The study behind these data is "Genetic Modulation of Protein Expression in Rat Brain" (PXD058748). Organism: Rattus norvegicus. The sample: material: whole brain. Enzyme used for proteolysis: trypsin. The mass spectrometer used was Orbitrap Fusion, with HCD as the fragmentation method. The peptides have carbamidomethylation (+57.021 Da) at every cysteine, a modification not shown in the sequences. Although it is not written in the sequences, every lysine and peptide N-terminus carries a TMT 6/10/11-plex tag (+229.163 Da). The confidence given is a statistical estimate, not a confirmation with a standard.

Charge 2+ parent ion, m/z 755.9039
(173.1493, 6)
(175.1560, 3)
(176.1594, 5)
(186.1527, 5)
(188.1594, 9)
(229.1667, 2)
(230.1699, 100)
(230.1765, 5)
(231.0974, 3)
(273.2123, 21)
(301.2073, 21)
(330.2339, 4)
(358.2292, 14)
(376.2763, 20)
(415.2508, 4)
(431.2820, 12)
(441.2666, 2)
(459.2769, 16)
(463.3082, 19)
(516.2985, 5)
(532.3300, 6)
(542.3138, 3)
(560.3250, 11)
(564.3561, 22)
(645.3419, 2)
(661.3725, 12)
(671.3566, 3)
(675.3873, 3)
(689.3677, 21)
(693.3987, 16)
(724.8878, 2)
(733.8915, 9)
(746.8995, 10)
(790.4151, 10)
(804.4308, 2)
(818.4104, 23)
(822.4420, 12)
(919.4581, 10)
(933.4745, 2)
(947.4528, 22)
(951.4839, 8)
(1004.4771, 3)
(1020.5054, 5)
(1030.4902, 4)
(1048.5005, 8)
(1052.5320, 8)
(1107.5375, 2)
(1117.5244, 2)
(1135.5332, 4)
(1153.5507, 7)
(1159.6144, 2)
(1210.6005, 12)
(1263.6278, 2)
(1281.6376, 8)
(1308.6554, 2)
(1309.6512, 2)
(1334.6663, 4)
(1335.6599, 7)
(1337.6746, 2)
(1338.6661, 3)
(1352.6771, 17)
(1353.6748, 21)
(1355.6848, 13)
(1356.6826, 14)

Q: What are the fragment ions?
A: [(230.1699, "whole tag"), (231.0974, "internal TE"), (273.2123, "a(1)"), (301.2073, "b(1)"), (330.2339, "a(2)"), (358.2292, "b(2)"), (376.2763, "y(1)"), (431.2820, "a(3)"), (441.2666, "b(3)-H2O"), (459.2769, "b(3)"), (463.3082, "y(2)"), (532.3300, "a(4)"), (542.3138, "b(4)-H2O"), (560.3250, "b(4)"), (564.3561, "y(3)"), (661.3725, "a(5)"), (671.3566, "b(5)-H2O"), (675.3873, "y(4)-H2O"), (689.3677, "b(5)"), (693.3987, "y(4)"), (746.8995, "precursor-H2O²⁺"), (790.4151, "a(6)"), (804.4308, "y(5)-H2O"), (818.4104, "b(6)"), (822.4420, "y(5)"), (919.4581, "a(7)"), (933.4745, "y(6)-H2O"), (947.4528, "b(7)"), (951.4839, "y(6)"), (1020.5054, "a(8)"), (1030.4902, "b(8)-H2O"), (1048.5005, "b(8)"), (1052.5320, "y(7)"), (1107.5375, "a(9)"), (1117.5244, "b(9)-H2O"), (1135.5332, "b(9)"), (1210.6005, "y(9)")]

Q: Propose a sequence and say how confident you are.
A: AGTTEEETSK
Confidence: confident

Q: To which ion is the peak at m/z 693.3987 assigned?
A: The peak at m/z 693.3987 is y(4): the last 4 residues (ETSK), charge 1+.

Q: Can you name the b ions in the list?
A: b1, b2, b3, b4, b5, b6, b7, b8 and b9.

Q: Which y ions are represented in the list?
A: y1, y2, y3, y4, y5, y6, y7 and y9.